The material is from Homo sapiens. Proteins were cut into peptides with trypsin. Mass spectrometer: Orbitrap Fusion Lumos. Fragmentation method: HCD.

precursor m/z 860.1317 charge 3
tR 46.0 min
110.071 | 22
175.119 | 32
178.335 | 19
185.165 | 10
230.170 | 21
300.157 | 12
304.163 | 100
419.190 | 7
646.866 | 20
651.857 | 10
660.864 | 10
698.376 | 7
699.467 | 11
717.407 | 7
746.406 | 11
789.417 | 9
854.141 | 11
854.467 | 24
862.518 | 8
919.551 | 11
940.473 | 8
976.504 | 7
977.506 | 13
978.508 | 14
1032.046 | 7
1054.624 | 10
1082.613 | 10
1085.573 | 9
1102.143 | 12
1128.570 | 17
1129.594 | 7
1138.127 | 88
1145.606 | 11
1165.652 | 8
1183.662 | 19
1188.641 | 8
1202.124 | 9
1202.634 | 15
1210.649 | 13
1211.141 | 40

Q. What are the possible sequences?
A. {"IVEK(tmt)YGYTHLSAGELLRDER": "99%"}

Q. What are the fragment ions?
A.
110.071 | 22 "imm H"
175.119 | 32 "y1"
178.335 | 19 "unassigned"
185.165 | 10 "a2"
230.170 | 21 "intact tag"
300.157 | 12 "int GEL"
304.163 | 100 "y2"
419.190 | 7 "y3"
646.866 | 20 "unassigned"
651.857 | 10 "b9-18^2+"
660.864 | 10 "b9^2+"
698.376 | 7 "y12^2+"
699.467 | 11 "b4"
717.407 | 7 "b10^2+"
746.406 | 11 "y17^3+"
789.417 | 9 "y18^3+"
854.141 | 11 "prec-18^3+"
854.467 | 24 "prec-17^3+"
862.518 | 8 "b5"
919.551 | 11 "b6"
940.473 | 8 "y16^2+"
976.504 | 7 "unassigned"
977.506 | 13 "unassigned"
978.508 | 14 "unassigned"
1032.046 | 7 "unassigned"
1054.624 | 10 "a7"
1082.613 | 10 "b7"
1085.573 | 9 "unassigned"
1102.143 | 12 "unassigned"
1128.570 | 17 "y10-17"
1129.594 | 7 "unassigned"
1138.127 | 88 "b18^2+"
1145.606 | 11 "y10"
1165.652 | 8 "b8-18"
1183.662 | 19 "b8"
1188.641 | 8 "unassigned"
1202.124 | 9 "unassigned"
1202.634 | 15 "b19^2+"
1210.649 | 13 "unassigned"
1211.141 | 40 "unassigned"